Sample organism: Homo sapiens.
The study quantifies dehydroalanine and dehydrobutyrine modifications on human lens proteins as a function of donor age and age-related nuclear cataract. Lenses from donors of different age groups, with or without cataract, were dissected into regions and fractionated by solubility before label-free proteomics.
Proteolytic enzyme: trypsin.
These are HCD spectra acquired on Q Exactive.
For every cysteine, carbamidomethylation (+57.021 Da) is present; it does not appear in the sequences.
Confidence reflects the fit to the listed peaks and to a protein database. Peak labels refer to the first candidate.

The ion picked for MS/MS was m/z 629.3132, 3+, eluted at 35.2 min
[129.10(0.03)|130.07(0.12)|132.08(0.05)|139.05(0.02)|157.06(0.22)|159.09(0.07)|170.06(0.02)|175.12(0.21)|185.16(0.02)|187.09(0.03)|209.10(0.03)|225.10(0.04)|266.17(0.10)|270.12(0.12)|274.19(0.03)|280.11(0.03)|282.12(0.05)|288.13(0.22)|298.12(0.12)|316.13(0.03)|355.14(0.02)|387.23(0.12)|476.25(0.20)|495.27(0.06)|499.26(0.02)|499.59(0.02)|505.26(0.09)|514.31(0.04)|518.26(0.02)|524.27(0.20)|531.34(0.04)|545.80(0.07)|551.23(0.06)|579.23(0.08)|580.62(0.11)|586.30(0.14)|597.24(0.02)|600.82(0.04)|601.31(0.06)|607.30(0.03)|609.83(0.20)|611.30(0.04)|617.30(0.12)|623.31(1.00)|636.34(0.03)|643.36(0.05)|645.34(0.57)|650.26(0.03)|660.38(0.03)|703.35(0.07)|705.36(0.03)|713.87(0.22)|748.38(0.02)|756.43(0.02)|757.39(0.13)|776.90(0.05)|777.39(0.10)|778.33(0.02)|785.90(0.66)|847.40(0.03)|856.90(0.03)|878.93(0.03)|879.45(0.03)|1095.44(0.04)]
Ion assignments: 159.09 [Imm-W] | 175.12 [y1] | 209.10 [internal HA] | 225.10 [internal SH] | 266.17 [y4++] | 282.12 [internal GSH] | 288.13 [a2] | 298.12 [b2-H2O] | 316.13 [b2] | 355.14 [b3-H2O] | 387.23 [y6++] | 495.27 [y8++] | 505.26 [y13+++] | 514.31 [y4-NH3] | 524.27 [y14+++] | 531.34 [y4] | 545.80 [y9++] | 579.23 [b5-H2O] | 586.30 [y15+++] | 597.24 [b5] | 600.82 [y10-H2O++] | 601.31 [y10-NH3++] | 609.83 [y10++] | 623.31 [prec-H2O+++] | 636.34 [y11-H2O++] | 643.36 [y5-NH3] | 645.34 [y11++] | 660.38 [y5] | 705.36 [y12-NH3++] | 713.87 [y12++] | 748.38 [y13-H2O++] | 756.43 [y6-NH3] | 757.39 [y13++] | 776.90 [y14-H2O++] | 777.39 [y14-NH3++] | 778.33 [b7-H2O] | 785.90 [y14++] | 847.40 [b15-H2O++] | 1095.44 [b10-H2O]
Potential peptides:
1) EWGSHAQTSQ(deam)IQ(deam)SIRR | 0.98
Error: +5.3 ppm; Residues whose order the peaks leave open: S9-Q10, S13-R15